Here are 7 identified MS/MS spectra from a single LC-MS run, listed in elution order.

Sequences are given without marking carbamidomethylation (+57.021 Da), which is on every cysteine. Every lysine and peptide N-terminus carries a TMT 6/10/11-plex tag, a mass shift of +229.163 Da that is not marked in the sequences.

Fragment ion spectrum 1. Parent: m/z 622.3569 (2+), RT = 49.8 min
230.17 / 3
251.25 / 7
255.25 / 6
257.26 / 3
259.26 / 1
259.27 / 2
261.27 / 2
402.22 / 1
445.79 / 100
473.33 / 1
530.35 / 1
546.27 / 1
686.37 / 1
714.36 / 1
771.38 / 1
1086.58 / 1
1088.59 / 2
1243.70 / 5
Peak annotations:
- y2 +PK, 473.33
- y3 +G, 530.35
- b2 +GD, 402.22
- b4 +SG, 546.27
- b6 +PA, 714.36
- b7 +G, 771.38
- a6, 686.37
- precursor, 1243.70
- whole tag, 230.17
Likeliest peptide: GDSGPAGPK - very likely
Theoretical neutral mass: 1242.6974 Da
Bond coverage: 4 of 8
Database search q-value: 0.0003
Source protein: Collagen, type I, alpha 1b (A0A3Q2E2Q0)
Residues: 206-214
Organism: Cyprinodon variegatus

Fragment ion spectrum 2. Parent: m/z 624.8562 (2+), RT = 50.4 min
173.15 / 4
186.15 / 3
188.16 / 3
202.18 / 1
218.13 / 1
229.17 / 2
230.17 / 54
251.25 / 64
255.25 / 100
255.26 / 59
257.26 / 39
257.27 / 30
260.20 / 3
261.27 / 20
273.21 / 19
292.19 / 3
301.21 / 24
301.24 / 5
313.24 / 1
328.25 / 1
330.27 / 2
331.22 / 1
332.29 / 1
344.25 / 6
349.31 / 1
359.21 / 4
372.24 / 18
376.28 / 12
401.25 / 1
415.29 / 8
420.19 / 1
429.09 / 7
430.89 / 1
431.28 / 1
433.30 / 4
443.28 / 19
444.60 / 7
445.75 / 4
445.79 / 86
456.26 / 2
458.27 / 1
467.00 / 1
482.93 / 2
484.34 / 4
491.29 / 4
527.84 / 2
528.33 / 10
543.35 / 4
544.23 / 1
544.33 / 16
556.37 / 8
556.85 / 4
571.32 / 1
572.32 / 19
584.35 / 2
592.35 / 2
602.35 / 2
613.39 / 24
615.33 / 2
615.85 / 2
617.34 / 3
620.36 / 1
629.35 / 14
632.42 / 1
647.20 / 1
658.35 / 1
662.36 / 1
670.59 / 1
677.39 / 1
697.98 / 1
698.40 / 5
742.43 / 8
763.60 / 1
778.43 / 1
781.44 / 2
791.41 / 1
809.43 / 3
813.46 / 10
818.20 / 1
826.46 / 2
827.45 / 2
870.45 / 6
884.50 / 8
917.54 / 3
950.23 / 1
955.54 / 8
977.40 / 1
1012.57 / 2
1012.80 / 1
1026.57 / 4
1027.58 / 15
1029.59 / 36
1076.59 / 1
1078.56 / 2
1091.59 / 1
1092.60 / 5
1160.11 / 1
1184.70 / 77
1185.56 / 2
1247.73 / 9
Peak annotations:
- y1 +K, 376.28
- y3 +PM(ox), 620.36
- y4 +G, 677.39
- b1 +A, 301.21
- b2 +A, 372.24
- b3 +A, 443.28
- b4 +E, 572.32
- b5 +G, 629.35
- y3-CH4SO, 556.37
- y3-H2O, 602.35
- y4-CH4SO, 613.39
- y5-CH4SO, 742.43
- y6-CH4SO, 813.46
- y7-CH4SO, 884.50
- b7-CH4SO, 809.43
- a1, 273.21
- a2, 344.25
- a3, 415.29
- a4, 544.33
- precursor-H2O++, 615.85
- whole tag, 230.17
Likeliest peptide: AAAEGPM(ox)K - very likely
Theoretical neutral mass: 1247.6950 Da
Bond coverage: 6 of 7
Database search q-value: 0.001
Source protein: Glyceraldehyde-3-phosphate dehydrogenase (A0A3Q2G876)
Residues: 262-269
Organism: Cyprinodon variegatus

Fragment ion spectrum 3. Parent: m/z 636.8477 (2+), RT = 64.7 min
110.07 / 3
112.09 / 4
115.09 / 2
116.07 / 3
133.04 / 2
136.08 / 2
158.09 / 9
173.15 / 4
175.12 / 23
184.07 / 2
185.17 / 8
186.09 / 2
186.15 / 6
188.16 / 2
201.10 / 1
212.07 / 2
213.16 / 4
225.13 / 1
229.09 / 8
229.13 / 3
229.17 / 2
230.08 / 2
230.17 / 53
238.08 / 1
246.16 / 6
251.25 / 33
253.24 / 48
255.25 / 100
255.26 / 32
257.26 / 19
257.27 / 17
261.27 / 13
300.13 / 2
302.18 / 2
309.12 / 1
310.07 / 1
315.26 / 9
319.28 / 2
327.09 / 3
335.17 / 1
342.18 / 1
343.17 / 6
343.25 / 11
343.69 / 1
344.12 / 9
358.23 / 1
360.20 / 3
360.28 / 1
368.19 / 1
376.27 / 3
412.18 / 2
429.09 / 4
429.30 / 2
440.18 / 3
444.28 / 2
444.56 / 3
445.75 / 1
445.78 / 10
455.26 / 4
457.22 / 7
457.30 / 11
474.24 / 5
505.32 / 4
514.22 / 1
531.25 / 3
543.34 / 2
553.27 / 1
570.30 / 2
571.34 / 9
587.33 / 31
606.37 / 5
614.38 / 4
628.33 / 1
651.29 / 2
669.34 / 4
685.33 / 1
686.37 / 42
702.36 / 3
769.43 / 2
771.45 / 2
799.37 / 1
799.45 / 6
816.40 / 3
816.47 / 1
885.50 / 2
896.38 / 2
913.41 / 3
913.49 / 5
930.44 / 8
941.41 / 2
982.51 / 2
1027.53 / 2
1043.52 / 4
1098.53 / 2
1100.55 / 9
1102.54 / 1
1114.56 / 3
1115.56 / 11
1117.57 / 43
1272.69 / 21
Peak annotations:
- y1 +R, 175.12
- y2 +A, 246.16
- y3 +N, 360.20
- y4 +N, 474.24
- y5 +L, 587.33
- y6 +D, 702.36
- y7 +N, 816.40
- y8 +N, 930.44
- b1 +L, 343.25
- b2 +N, 457.30
- b3 +N, 571.34
- b4 +D, 686.37
- b5 +L, 799.45
- b6 +N, 913.49
- y1-NH3, 158.09
- y2-NH3, 229.13
- y3-NH3, 343.17
- y4-NH3, 457.22
- y5-NH3, 570.30
- y6-NH3, 685.33
- y7-NH3, 799.37
- y8-NH3, 913.41
- b4-NH3, 669.34
- a1, 315.26
- a2, 429.30
- a3, 543.34
- a6, 885.50
- precursor-NH3++, 628.33
- precursor, 1272.69
- internal NNA, 300.13
- internal LNN, 342.18
- internal NND, 344.12
- imm(R-NH3), 112.09
- whole tag, 230.17
Likeliest peptide: LNNDLNNAR - near certain
Theoretical neutral mass: 1271.6785 Da
Bond coverage: 8 of 8
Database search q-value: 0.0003
Source protein: Apolipoprotein A-I-like (A0A3Q2G1M8)
Residues: 107-115
Organism: Cyprinodon variegatus

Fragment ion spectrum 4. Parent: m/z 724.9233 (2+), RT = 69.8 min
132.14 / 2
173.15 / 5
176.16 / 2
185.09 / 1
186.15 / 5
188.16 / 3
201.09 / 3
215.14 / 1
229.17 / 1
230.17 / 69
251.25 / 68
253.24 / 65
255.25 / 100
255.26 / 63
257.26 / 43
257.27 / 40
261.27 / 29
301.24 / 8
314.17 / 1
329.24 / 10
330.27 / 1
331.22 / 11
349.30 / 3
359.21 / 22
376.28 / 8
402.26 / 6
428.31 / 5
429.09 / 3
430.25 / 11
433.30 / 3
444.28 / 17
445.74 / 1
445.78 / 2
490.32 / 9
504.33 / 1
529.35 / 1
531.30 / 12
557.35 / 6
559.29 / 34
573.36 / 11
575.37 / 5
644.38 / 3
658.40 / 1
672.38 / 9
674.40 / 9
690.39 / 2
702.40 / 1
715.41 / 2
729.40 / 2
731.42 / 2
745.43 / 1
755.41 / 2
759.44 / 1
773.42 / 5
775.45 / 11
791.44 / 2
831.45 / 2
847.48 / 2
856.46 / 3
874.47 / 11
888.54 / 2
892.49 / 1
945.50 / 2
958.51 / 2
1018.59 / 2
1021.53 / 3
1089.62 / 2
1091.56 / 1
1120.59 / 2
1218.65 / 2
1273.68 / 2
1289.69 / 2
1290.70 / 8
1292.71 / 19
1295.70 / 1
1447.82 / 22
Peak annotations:
- y1 +K, 376.28
- y2 +Q, 504.33
- y3 +A, 575.37
- y4 +D, 690.39
- y6 +TT, 892.49
- y7 +E, 1021.53
- b1 +V, 329.24
- b2 +V, 428.31
- b3 +E, 557.35
- b4 +T, 658.40
- b5 +T, 759.44
- b6 +D, 874.47
- b7 +A, 945.50
- b6-H2O, 856.46
- a1, 301.24
- a3, 529.35
- whole tag, 230.17
Likeliest peptide: VVETTDAQK - very likely
Theoretical neutral mass: 1447.8288 Da
Bond coverage: 8 of 8
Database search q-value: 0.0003
Source protein: Ras-related protein Rab-35 (A0A3Q2E3T5)
Residues: 129-137
Organism: Cyprinodon variegatus

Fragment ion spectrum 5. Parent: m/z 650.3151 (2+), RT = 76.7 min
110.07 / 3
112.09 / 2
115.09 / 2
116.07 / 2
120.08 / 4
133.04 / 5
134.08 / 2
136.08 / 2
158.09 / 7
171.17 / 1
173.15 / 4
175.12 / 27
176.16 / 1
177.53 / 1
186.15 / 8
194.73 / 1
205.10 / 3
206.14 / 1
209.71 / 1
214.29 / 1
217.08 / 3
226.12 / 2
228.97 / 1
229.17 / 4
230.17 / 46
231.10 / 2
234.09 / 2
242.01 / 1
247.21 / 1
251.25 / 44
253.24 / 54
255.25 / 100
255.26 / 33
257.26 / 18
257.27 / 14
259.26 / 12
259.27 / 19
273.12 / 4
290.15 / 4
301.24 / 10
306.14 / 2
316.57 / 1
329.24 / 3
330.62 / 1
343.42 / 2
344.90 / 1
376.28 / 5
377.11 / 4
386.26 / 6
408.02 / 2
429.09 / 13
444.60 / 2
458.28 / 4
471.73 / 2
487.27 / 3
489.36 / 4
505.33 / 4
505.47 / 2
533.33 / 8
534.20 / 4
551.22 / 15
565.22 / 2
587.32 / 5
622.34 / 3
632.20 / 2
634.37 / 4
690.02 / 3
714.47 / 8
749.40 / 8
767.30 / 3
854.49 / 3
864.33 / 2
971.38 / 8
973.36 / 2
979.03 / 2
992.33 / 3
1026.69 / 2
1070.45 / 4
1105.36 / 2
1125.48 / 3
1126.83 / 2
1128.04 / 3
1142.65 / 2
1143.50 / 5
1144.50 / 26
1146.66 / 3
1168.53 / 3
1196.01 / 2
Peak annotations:
- y1 +R, 175.12
- y2 +D, 290.15
- y4 +CT, 551.22
- y6 +TD, 767.30
- y8 +GF, 971.38
- b1 +V, 329.24
- b2 +G, 386.26
- b3 +F, 533.33
- b4 +T, 634.37
- b5 +D, 749.40
- y1-NH3, 158.09
- y2-NH3, 273.12
- y4-NH3, 534.20
- a1, 301.24
- a3, 505.33
- imm(R-NH3), 112.09
- imm(F), 120.08
- imm(C(cam)), 133.04
- whole tag, 230.17
Likeliest peptide: VGFTDCTDR - near certain
Theoretical neutral mass: 1298.6128 Da
Bond coverage: 7 of 8
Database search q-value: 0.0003
Source protein: Cadherin-1 (A0A3Q2CGG9)
Residues: 53-61
Organism: Cyprinodon variegatus

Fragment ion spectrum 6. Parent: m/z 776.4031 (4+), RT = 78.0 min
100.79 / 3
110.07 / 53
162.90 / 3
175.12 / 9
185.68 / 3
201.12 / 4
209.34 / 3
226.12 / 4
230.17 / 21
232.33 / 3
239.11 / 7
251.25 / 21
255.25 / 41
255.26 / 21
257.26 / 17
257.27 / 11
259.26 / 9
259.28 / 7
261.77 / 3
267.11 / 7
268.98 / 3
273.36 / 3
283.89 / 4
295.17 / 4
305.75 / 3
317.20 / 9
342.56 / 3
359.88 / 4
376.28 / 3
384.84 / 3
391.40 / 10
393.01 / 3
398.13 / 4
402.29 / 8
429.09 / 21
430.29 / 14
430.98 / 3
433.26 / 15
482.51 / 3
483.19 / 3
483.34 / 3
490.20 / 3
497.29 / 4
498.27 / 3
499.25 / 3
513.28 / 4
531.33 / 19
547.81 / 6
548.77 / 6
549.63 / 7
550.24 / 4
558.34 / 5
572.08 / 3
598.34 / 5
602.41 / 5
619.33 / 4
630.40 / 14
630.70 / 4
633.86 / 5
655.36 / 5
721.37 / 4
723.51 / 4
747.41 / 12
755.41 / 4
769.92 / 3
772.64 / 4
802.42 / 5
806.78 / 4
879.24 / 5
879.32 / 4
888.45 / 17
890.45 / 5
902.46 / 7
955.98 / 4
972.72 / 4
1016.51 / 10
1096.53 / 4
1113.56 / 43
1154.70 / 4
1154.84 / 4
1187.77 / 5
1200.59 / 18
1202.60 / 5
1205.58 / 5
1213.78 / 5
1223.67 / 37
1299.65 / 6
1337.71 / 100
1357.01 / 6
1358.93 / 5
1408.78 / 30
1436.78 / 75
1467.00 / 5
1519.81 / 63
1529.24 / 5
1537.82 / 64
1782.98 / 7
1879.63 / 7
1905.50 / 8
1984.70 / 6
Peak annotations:
- y1 +R, 175.12
- y5, 558.34
- y8 +SNE, 888.45
- y9 +Q, 1016.51
- y10 +P, 1113.56
- y11 +S, 1200.59
- y12 +V, 1299.65
- b3++ +YKD, 433.26
- b4++ +Q, 497.29
- b5++ +T, 547.81
- b6 +E, 1223.67
- b7 +N, 1337.71
- b8 +V, 1436.78
- b9 +T, 1537.82
- b11++ +HE, 902.46
- y10-NH3, 1096.53
- y10-NH3++, 548.77
- b9-H2O, 1519.81
- a8, 1408.78
- internal VT, 201.12
- internal PQ, 226.12
- internal TH, 239.11
- internal HE, 267.11
- imm(H), 110.07
- whole tag, 230.17
Likeliest peptide: YKDQTENVTHEVSPQSNEVQGVR - near certain
Theoretical neutral mass: 3101.5783 Da
Bond coverage: 14 of 22
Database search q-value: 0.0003
Source protein: Solute carrier family 26 member 5 (A0A3Q2G8W5)
Residues: 605-627
Organism: Cyprinodon variegatus

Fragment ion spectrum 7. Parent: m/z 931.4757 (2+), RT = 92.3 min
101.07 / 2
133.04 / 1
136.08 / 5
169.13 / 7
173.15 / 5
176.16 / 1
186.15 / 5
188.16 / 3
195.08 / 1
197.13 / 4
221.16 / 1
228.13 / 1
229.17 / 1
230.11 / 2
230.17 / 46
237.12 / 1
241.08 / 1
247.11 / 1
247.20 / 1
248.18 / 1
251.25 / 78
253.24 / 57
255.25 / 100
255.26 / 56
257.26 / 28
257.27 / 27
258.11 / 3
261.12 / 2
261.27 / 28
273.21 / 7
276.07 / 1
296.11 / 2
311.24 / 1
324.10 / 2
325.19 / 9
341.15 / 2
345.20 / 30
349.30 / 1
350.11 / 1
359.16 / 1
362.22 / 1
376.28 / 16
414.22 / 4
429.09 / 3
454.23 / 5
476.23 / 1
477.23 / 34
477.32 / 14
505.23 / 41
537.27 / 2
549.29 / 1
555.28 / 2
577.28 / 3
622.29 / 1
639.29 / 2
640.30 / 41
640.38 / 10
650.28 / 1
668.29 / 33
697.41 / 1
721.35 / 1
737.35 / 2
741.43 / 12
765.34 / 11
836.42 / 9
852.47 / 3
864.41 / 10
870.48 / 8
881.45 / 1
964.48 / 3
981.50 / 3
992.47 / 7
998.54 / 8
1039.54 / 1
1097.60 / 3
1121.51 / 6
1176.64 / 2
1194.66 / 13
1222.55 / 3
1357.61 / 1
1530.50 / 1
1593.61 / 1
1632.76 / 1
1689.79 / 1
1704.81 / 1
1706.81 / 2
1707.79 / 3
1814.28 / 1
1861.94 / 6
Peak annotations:
- y1 +K, 376.28
- y2 +T, 477.32
- y3 +Y, 640.38
- y4 +T, 741.43
- y5 +E, 870.48
- y6 +Q, 998.54
- y7 +V, 1097.60
- y8 +P, 1194.66
- b1 +D, 345.20
- b2 +C, 505.23
- b3 +Y, 668.29
- b4 +P, 765.34
- b5 +V, 864.41
- b6 +Q, 992.47
- b7 +E, 1121.51
- y5-H2O, 852.47
- y6-NH3, 981.50
- y8-H2O, 1176.64
- b3-H2O, 650.28
- a2, 477.23
- a3, 640.30
- a4, 737.35
- a5, 836.42
- a6, 964.48
- precursor, 1861.94
- internal PVQ, 325.19
- internal QET-H2O, 341.15
- internal QET, 359.16
- internal PVQE, 454.23
- internal PVQET, 555.28
- imm(Q), 101.07
- imm(C(cam)), 133.04
- imm(Y), 136.08
- whole tag, 230.17
Likeliest peptide: DCYPVQETYTK - near certain
Theoretical neutral mass: 1860.9333 Da
Bond coverage: 10 of 10
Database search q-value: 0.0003
Source protein: Mammalian ependymin-related protein 1 (A0A3Q2CS84)
Residues: 160-170
Organism: Cyprinodon variegatus

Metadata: Derived from Cyprinodon variegatus. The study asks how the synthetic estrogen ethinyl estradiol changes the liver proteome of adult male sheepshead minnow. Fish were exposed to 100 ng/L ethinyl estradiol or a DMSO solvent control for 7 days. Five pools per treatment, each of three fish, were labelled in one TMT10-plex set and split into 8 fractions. Sample details: run type: fraction series; material: liver; sex: male; TMT mix: 5 ethinyl estradiol 100 ng/L pools and 5 solvent control (DMSO) pools; time: 7 days exposure. Proteins were proteolysed with trypsin. What were the spectra measured on? LTQ Orbitrap Elite.